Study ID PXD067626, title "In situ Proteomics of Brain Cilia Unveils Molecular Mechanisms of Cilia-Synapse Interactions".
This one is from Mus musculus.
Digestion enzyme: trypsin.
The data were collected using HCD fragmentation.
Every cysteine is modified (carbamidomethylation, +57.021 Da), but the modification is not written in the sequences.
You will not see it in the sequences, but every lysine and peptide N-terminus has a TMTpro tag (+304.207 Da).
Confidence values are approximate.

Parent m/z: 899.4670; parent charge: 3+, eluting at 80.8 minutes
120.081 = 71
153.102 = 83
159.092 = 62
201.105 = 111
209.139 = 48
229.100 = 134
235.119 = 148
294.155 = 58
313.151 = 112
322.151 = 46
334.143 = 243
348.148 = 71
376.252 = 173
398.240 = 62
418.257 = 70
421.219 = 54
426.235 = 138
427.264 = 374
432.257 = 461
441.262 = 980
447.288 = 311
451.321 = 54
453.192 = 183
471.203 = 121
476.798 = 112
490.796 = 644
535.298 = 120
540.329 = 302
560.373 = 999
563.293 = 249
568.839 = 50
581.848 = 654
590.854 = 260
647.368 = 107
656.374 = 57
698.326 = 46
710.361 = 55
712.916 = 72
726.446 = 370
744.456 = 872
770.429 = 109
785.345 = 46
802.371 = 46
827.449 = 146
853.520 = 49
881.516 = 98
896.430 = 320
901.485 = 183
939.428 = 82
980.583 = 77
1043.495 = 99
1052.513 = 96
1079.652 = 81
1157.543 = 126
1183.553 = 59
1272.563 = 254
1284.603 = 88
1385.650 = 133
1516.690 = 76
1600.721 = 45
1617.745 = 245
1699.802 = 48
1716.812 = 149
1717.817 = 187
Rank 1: AALPSHVVTMLDNFPTNLHPMS (prob. 99%)
Modifications: only the fixed ones
Monoisotopic mass: 2695.3787 Da
Error: +0.2 ppm
Intensity explained: 84%
Backbone bonds with an ion: 16 of 21
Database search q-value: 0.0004
Precursor neutral mass: 2695.379 Da
Peptide ends: one end was not made by the enzyme
Stretches of unproven order: P4-S5, P15-T16, N17-L18, P20-S22
Fragment ions:
Imm-F 120.081
int. PM-CO 201.105
int. PM 229.100
int. HP 235.119
int. PTN 313.151
int. PSH 322.151
y3 334.143
b1 376.252
int. PSHV 421.219
int. PTNL 426.235
b6-H2O++ 432.257
b6++ 441.262
b2 447.288
y4-H2O 453.192
y4 471.203
b7++ 490.796
b8++ 540.329
b3 560.373
int. PTNLH 563.293
b9-H2O++ 581.848
b9++ 590.854
b10-H2O++ 647.368
b10++ 656.374
y6 698.326
b11++ 712.916
b5-H2O 726.446
b5 744.456
b12++ 770.429
b13++ 827.449
a6 853.520
b6 881.516
y8 896.430
b7 980.583
y9 1043.495
b8 1079.652
y10 1157.543
y11 1272.563
y12 1385.650
y13 1516.690
y14-NH3 1600.721
y14 1617.745
y15 1716.812
y15 13C 1717.817